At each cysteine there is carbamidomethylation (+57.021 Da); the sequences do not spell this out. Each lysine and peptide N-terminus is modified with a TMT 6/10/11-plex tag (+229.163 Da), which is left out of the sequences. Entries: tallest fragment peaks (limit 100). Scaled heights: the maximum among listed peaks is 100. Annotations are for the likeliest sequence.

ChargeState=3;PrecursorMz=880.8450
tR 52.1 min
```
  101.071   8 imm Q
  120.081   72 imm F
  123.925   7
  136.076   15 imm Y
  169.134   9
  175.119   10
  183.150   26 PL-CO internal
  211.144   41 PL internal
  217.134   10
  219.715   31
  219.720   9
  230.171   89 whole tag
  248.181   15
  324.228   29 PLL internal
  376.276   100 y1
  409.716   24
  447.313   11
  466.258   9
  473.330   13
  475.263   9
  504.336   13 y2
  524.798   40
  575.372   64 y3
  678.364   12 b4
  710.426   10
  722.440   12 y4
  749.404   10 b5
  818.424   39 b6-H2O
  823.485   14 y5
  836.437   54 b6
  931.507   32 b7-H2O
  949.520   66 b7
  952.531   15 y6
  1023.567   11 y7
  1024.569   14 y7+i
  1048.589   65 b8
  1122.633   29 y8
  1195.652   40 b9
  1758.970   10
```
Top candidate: VYADASLVFPLLVAETFAQK
How sure: very high
Alternative assignments: -
Modifications: only the fixed ones
Mass error: +5.7 ppm
Protein match: Deoxyhypusine synthase (DHPS, P49366)
Protein's organism: Homo sapiens

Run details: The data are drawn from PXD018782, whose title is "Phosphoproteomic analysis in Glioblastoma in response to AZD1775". Taxonomy: Homo sapiens. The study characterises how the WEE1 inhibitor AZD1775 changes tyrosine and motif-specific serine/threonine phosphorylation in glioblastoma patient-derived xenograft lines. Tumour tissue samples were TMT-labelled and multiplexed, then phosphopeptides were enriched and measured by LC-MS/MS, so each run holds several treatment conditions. Digested with trypsin. The technique used to fragment the peptides was HCD.